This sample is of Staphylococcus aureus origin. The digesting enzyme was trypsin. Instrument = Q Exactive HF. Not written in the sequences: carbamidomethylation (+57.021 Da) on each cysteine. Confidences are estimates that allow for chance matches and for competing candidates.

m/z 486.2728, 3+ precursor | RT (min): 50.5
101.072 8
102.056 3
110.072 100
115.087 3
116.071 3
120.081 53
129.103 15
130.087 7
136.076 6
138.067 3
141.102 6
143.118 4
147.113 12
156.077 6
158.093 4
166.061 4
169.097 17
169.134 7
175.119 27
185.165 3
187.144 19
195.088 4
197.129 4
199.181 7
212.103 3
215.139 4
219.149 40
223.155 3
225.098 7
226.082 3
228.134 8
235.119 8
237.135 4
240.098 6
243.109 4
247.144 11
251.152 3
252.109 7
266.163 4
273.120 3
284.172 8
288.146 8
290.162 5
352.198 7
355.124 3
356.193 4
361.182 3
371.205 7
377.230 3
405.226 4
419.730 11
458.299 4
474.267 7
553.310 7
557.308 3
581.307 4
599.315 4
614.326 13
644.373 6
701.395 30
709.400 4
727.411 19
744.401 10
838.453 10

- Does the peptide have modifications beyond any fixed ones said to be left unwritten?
  The answer is no.

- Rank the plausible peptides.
  TLHPAVHGGILADR
Probability: 99%

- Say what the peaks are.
  110.072 = imm. H, 701.395 = y7, 175.119 = y1, 187.144 = a2, 419.730 = y8²⁺, 838.453 = y8, 228.134 = int(GGI), 474.267 = y4, 553.310 = y11²⁺, 252.109 = int(HGG), 352.198 = b3, 644.373 = y6, 197.129 = b2-H2O, 405.226 = int(HPAV), 158.093 = y1-NH3, 215.139 = b2, 361.182 = y3, 273.120 = y2-NH3